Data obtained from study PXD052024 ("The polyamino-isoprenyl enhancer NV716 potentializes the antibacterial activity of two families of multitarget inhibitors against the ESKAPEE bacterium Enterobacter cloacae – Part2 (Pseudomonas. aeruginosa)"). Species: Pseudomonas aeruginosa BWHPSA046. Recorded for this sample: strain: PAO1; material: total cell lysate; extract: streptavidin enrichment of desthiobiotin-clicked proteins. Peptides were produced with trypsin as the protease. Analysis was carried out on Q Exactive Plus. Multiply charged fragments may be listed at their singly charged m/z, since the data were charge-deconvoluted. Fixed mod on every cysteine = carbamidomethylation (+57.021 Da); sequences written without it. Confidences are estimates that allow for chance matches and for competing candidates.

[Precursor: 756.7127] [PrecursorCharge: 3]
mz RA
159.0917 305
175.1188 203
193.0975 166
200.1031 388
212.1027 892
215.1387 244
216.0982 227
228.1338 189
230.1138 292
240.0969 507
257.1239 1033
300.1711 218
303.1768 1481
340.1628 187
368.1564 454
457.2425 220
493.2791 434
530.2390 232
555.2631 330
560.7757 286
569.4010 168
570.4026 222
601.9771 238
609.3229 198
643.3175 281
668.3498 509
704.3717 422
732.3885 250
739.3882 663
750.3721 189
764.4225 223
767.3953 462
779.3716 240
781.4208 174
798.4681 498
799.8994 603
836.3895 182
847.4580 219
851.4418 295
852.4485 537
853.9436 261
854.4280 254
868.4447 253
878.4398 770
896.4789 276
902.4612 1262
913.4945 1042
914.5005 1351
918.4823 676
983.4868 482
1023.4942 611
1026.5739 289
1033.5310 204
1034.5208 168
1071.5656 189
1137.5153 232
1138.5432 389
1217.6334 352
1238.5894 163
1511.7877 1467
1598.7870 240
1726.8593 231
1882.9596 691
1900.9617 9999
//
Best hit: (pyro)-QGAQPPNEFVALDHLLHDQR
Est. probability: 0.99
Molecular formula: C100H150N30O31
Precursor mass error: +3.5 ppm
Explained intensity: 56%
Bonds covered: 13 of 19
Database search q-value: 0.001
Matched peaks: y1 175.1188 | AQ internal 200.1031 | a3 212.1027 | b3 240.0969 | GAQ internal 257.1239 | y2 303.1768 | a4 340.1628 | b4 368.1564 | y4 555.2631 | y10^2 609.3229 | y5 668.3498 | y12^2 732.3885 | y6 781.4208 | y14^2 853.9436 | y15^2 902.4612 | y7 918.4823 | b18^2 983.4868 | y8 1033.5310 | y10 1217.6334 | y16-H2O 1882.9596 | y16 1900.9617